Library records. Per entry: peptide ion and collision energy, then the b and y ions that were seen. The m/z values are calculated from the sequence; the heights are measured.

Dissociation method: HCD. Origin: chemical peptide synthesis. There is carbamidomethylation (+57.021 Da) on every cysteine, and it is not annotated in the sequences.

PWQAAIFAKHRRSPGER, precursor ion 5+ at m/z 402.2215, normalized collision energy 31
447.581,100 y11(3+)
485.276,52 y12(3+)
412.198,27 b3
398.559,18 y10(3+)
483.235,18 b4
284.139,12 b2
508.955,11 y13(3+)
175.119,8 y1
554.272,7 b5
458.236,3 y4
374.879,2 y9(3+)
532.634,2 y14(3+)
545.268,2 y5
575.320,1 y15(3+)
597.334,1 y10(2+)
670.868,1 y11(2+)

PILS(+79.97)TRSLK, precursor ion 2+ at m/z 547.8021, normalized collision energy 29
211.144,100 b2
884.460,36 y7
147.113,29 y1
604.378,24 y5
771.376,24 y6
324.228,18 b3
997.544,10 y8
503.330,8 y4
260.197,6 y2
418.207,6 b7(2+)
948.491,6 b8
347.229,4 y3
442.734,3 y7(2+)

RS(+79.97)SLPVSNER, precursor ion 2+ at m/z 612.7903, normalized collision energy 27
701.358,100 y6
524.223,64 b4
901.474,63 y8
175.119,53 y1
324.107,48 b2
1050.462,31 b9
505.237,27 y4
720.344,23 b6
814.442,20 y7
1068.472,7 y9
304.162,6 y2
418.204,5 y3

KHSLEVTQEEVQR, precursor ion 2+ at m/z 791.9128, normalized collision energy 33
1317.664,100 y11
727.865,61 y12(2+)
1230.632,32 y10
889.437,30 y7
1117.548,30 y9
266.161,29 b2
988.506,27 y8
175.119,9 y1
788.390,9 y6
402.246,8 y3
531.289,8 y4
353.193,7 b3
694.388,7 b6
595.320,6 b5
660.331,6 y5
1454.723,6 y12
466.277,5 b4
303.178,4 y2
795.436,2 b7
1052.537,2 b9
1181.580,2 b10
1280.648,2 b11
1408.707,2 b12
923.495,1 b8

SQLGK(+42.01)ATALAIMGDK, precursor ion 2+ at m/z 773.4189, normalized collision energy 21
665.874,100 y13(2+)
990.529,100 y10
1217.656,85 y12
919.492,66 y9
216.098,64 b2
1330.740,53 y13
556.309,41 b5
329.182,35 b3
634.323,32 y6
450.202,28 y4
747.407,28 y7
818.444,27 y8
1160.634,24 y11
319.161,22 y3
627.346,22 b6
563.286,20 y5
1096.636,18 b11
912.515,8 b9
1227.677,8 b12
386.203,7 b4
728.394,7 b7
983.552,7 b10
609.332,6 y12(2+)

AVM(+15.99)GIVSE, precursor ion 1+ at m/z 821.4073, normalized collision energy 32
375.170,100 b4
318.148,96 b3
488.254,56 b5
587.322,13 b6
171.113,11 b2
235.092,7 y2
334.161,4 y3
651.302,3 y6
674.354,3 b7